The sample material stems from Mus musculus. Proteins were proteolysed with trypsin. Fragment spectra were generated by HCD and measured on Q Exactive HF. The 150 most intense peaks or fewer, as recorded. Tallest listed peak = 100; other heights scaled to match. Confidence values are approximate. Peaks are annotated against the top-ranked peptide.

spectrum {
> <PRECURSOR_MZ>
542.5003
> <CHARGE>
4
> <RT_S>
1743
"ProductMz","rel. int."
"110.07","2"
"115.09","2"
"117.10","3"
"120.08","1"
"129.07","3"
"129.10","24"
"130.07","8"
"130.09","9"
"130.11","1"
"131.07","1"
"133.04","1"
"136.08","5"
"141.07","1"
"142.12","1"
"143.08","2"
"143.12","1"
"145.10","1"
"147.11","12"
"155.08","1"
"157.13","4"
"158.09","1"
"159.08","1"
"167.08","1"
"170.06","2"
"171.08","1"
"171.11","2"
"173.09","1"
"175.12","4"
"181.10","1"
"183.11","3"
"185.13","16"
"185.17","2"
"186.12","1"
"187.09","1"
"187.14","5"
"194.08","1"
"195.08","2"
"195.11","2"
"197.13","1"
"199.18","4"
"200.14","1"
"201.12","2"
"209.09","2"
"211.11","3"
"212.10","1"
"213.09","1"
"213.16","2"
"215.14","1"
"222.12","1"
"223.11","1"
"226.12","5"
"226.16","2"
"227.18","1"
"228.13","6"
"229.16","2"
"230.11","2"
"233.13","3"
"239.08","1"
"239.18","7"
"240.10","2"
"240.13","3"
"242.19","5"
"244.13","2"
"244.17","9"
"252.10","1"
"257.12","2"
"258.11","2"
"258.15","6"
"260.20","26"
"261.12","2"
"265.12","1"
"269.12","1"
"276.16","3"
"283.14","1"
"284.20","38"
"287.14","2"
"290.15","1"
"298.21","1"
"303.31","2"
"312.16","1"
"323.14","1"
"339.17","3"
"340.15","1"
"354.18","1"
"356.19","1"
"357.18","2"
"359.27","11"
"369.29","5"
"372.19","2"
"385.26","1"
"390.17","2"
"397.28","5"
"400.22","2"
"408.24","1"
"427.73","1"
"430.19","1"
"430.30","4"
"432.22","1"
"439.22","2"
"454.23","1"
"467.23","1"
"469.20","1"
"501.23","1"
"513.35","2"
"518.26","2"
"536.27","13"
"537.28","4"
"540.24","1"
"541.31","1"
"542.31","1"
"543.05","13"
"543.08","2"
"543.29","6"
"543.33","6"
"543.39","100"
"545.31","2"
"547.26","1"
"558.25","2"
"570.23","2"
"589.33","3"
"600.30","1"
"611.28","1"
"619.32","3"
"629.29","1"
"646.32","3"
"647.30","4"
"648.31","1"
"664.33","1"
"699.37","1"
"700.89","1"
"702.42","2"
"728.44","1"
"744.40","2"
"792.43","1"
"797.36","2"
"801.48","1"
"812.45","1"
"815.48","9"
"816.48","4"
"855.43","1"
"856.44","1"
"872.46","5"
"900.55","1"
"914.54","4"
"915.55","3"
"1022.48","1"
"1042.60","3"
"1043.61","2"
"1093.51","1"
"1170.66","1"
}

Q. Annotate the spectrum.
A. 129.10 is y(1)-H2O, 536.27 is y(4), 147.11 is y(1), 130.09 is y(1)-NH3, 228.13 is b(2), 258.15 is y(2)-H2O, 226.12 is internal TAA-H2O, 136.08 is imm. Y, 537.28 is y(4)+i, 647.30 is y(5)-NH3, 276.16 is y(2), 211.11 is y(3)-H2O^2, 339.17 is b(3)-H2O, 646.32 is y(5)-H2O, 244.13 is internal TAA, 439.22 is y(3), 390.17 is internal PYE, 372.19 is internal DKQ, 287.14 is internal NTA, 258.11 is internal AAD, 171.11 is b(1), 357.18 is b(3), 518.26 is y(4)-H2O, 454.23 is y(7)^2, 200.14 is a(2), 269.12 is internal NTA-H2O, 547.26 is y(9)^2, 130.11 is y(1)-H2O+i, 792.43 is y(6), 1093.51 is y(9), 664.33 is y(5), 648.31 is y(5)-NH3+i, 1022.48 is y(8), 143.12 is a(1), 430.19 is internal ADDK

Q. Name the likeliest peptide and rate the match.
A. (+57.02)-LGEMWNNTAADDKQPYEK (good, 85%)

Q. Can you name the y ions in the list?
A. y1, y2, y3, y4, y5, y6, y7, y8 and y9.

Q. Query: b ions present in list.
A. b1, b2 and b3.